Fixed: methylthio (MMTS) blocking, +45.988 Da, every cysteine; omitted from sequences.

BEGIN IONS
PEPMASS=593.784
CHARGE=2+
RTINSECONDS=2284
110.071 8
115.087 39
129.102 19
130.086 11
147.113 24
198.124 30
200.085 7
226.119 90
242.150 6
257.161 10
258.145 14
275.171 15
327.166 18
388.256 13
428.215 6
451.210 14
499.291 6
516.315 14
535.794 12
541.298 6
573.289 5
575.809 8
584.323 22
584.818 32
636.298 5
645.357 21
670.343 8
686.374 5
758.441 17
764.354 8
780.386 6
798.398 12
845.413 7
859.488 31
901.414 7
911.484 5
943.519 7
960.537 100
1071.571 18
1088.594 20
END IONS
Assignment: WVHQACLQR (confidence 0.90)
Mods: only the fixed ones
Calculated monoisotopic mass: 1185.5536 Da
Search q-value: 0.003
Source protein: E3 ubiquitin-protein ligase MARCHF5 (Marchf5, B0BNF6)
Observed mass: 1185.553 Da
Order not fixed by the main ion series: W1-V2, A5-R9
Matched peaks:
mz,ion
110.071,imm H
451.210,y7 2+
636.298,y5
764.354,y6
901.414,y7

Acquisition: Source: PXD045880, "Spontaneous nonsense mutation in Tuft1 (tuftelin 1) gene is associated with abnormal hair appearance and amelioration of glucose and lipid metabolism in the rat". The sample was taken from Rattus norvegicus. Sample conditions: strain: BXH6 recombinant inbred; material: liver; genotype: Tuft1 nonsense mutant. The digesting enzyme was trypsin. Instrument = Orbitrap Exploris 480; fragmentation = HCD.